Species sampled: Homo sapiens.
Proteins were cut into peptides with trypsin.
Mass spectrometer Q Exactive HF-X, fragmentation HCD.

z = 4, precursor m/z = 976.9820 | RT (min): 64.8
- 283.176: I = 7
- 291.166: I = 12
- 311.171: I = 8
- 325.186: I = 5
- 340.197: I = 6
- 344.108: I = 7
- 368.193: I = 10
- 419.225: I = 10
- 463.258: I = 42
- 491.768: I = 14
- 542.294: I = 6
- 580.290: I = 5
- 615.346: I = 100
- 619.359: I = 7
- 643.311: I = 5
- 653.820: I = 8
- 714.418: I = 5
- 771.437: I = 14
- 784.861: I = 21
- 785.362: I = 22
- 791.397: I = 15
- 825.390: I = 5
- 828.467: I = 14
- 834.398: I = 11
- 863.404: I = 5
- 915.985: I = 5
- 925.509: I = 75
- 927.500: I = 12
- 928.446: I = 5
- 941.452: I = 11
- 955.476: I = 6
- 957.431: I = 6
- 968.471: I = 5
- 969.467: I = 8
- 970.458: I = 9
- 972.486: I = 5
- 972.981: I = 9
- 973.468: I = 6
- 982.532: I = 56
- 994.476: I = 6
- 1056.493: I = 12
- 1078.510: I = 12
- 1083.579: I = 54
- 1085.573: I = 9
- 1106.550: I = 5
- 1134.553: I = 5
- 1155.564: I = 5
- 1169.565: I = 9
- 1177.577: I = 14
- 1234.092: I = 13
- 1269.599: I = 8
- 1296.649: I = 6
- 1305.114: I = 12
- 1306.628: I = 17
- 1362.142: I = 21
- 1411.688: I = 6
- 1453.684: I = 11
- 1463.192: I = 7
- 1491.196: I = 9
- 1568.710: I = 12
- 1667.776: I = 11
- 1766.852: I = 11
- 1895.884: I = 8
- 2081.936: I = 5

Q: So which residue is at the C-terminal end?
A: Residue: lysine (K).

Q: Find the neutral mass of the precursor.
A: Mass (neutral) 3903.899 Da, computed as (m/z − 1.00728) × 4.

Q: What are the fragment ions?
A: y3 +GSK (291.166) | y4 +Q (419.225) | y6 +PV (615.346) | y7 +V (714.418) | y8 +G (771.437) | y9 +G (828.467) | y10 +P (925.509) | y10 2+ (463.258) | y11 +G (982.532) | y11 2+ (491.768) | y12 +T (1083.579) | y12 2+ (542.294) | b5 (619.359) | b7 +GD (791.397) | b10 +GET (1078.510) | b11 +V (1177.577) | b12 +E (1306.628) | b12 2+ (653.820) | b13 +F (1453.684) | b14 +D (1568.710) | b14 2+ (784.861) | b15 +V (1667.776) | b15 2+ (834.398) | b16 +V (1766.852) | b17 +E (1895.884) | b19 +GE (2081.936) | b22 2+ +KGA (1169.565) | b23 2+ +E (1234.092) | b24 2+ +A (1269.599) | b25 2+ +A (1305.114) | b26 2+ +N (1362.142) | b27 2+ +V (1411.688) | b27 3+ (941.452) | b11-H2O 2+ (580.290) | b15-H2O 2+ (825.390) | b18-NH3 2+ (968.471) | p-H2O 4+ (972.486) | internal PGGV (311.171) | internal PVQ (325.186) | b14 2+ isotope (785.362)

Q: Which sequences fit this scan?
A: YLRSVGDGETVEFDVVEGEKGAEAANVTGPGGVPVQGSK (99%)

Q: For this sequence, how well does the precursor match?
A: The computed m/z is 976.9854; the error is therefore -3.5 ppm.

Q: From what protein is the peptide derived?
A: Y-box-binding protein 1 (YBX1, P67809), residues 99 to 137.

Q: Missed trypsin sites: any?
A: Yes, 2; the enzyme did not cut after R3 and K20.